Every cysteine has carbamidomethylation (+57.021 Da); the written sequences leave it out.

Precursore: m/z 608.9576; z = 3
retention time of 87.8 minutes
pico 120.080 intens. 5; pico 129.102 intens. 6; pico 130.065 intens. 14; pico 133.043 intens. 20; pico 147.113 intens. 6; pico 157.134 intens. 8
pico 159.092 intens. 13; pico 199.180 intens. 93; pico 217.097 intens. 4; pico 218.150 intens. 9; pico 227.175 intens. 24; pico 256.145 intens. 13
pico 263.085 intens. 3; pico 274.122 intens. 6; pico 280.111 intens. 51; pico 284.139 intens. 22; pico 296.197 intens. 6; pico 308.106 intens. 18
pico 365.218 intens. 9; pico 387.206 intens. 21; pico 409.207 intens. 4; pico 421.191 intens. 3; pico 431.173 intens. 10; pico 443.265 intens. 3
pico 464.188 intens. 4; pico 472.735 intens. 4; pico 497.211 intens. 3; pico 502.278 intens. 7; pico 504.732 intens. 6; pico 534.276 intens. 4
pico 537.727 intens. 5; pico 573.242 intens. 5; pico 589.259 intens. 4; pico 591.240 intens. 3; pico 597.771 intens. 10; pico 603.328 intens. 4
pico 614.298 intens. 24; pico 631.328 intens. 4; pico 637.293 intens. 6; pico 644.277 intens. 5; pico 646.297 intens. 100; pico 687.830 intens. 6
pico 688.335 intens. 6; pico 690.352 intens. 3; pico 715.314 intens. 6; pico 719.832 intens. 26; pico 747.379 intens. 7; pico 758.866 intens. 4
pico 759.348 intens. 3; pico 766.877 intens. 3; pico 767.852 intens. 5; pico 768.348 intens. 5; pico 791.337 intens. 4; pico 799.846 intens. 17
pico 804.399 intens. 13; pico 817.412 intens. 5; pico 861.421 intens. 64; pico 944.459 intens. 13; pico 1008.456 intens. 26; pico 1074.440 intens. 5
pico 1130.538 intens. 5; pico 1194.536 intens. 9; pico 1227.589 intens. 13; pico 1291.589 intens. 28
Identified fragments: 147.113: y1 | 218.150: y2 | 365.218: y3 | 502.278: y4 | 603.328: y5 | 690.352: y6 | 747.379: y7 | 804.399: y8 | 861.421: y9 | 1008.456: y10 | 504.732: y10++ | 1194.536: y11 | 597.771: y11++ | 1291.589: y12 | 646.297: y12++ | 719.832: y13++ | 799.846: y14++ | 227.175: b2 | 387.206: b3 | 534.276: b4 | 631.328: b5 | 817.412: b6 | 129.102: y1-H2O | 944.459: y10-CH4SO | 472.735: y10-CH4SO++ | 1130.538: y11-CH4SO | 589.259: y11-NH3++ | 1227.589: y12-CH4SO | 614.298: y12-CH4SO++ | 637.293: y12-H2O++ | 687.830: y13-CH4SO++ | 767.852: y14-CH4SO++ | 791.337: y14-NH3++ | 199.180: a2 | 256.145: internal PW-CO | 274.122: internal IC | 280.111: internal CF-CO | 284.139: internal PW | 308.106: internal CF | 421.191: internal ICF | 431.173: internal PWM[Oxidation] | 591.240: internal CFPW | 120.080: Imm-F | 133.043: Imm-C(cam) | 159.092: Imm-W | 688.335: y13-CH4SO++ isotope | 768.348: y14-CH4SO++ isotope
Candidates, best first:
1. LICFPWM[Oxidation]GGGSTHFAK | 0.99
Modified residues: oxidation on M7
Calculated monoisotopic mass: 1823.8487 Da
Error: +1.2 ppm
Intensity explained: 90%
Protein match: S-acyl fatty acid synthase thioesterase, medium chain (OLAH, Q9NV23)
Protein positions: 29-44
Protein's organism: Homo sapiens
Order not shown by the fragments: none

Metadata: The sample was taken from Homo sapiens. Enzymatic digestion was performed using trypsin. Fragmentation type: HCD.